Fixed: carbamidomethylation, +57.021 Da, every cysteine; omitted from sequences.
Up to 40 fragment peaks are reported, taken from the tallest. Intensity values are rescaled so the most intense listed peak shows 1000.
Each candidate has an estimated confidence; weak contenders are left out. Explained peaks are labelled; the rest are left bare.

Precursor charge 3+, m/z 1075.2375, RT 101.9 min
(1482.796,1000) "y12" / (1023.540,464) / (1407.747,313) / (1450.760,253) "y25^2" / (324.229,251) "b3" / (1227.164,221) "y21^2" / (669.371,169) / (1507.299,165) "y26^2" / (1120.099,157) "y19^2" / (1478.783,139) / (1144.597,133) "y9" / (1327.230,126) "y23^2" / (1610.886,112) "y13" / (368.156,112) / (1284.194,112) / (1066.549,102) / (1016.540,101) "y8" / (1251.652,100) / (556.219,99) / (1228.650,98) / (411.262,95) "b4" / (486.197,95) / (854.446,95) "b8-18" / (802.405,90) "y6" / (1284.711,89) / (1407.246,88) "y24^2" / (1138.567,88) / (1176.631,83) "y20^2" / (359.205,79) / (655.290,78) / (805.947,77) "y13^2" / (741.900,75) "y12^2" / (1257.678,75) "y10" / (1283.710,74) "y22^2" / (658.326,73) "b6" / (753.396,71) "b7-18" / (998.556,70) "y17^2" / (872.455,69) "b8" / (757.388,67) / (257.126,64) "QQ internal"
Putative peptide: PIISCSITINEGSQLKPQIQTIQQEIER (0.99)
Elemental formula: C138H235N39O47S
Theoretical neutral mass: 3222.6918 Da
Precursor error: -0.4 ppm
Bonds covered: 15 of 27
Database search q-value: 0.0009
Organism: Bombyx mori
Measured neutral mass: 3222.691 Da

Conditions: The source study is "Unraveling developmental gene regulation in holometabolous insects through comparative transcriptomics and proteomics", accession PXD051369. Sample: Bombyx mori. Cleaved with trypsin. Setup: Orbitrap Exploris 480, HCD.